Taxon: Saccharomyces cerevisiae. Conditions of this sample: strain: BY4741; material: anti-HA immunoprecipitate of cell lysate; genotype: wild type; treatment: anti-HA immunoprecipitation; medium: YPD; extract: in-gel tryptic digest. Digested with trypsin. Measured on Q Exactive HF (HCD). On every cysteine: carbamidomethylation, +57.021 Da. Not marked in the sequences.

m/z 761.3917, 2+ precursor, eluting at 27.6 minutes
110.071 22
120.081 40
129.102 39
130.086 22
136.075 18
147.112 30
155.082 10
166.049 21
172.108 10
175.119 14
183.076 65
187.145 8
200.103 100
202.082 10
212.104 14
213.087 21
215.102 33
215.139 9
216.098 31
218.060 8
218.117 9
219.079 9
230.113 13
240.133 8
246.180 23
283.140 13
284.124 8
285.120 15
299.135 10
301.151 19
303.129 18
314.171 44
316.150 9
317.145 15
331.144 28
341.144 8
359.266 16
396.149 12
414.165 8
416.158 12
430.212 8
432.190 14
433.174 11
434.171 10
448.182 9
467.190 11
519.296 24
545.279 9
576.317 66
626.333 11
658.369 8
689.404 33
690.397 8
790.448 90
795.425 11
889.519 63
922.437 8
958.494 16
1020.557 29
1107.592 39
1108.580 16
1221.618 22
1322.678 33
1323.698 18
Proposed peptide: AQTNSMVTLGCLVK - very high
Modified residues: only the fixed ones
Elemental formula: C63H112N18O21S2
Theoretical neutral mass: 1520.7691 Da
Error: -0.2 ppm
Matched intensity: 68%
Backbone bonds with an ion: 12 of 13
Observed mass: 1520.769 Da
Stretches of unproven order: A1-Q2
Assignments:
* 147.112 = y1
* 246.180 = y2
* 359.266 = y3
* 519.296 = y4
* 576.317 = y5
* 689.404 = y6
* 790.448 = y7
* 889.519 = y8
* 1020.557 = y9
* 1107.592 = y10
* 1221.618 = y11
* 1322.678 = y12
* 200.103 = b2
* 301.151 = b3
* 129.102 = y1-H2O
* 130.086 = y1-NH3
* 183.076 = b2-NH3
* 283.140 = b3-H2O
* 284.124 = b3-NH3
* 172.108 = a2
* 187.145 = internal TL-CO
* 202.082 = internal NS
* 212.104 = internal QT-H2O
* 215.139 = internal TL
* 216.098 = internal TN
* 218.060 = internal GC
* 219.079 = internal SM
* 230.113 = internal QT
* 285.120 = internal TNS-H2O
* 303.129 = internal TNS
* 331.144 = internal LGC
* 430.212 = internal GCLV
* 432.190 = internal NSMV
* 434.171 = internal TNSM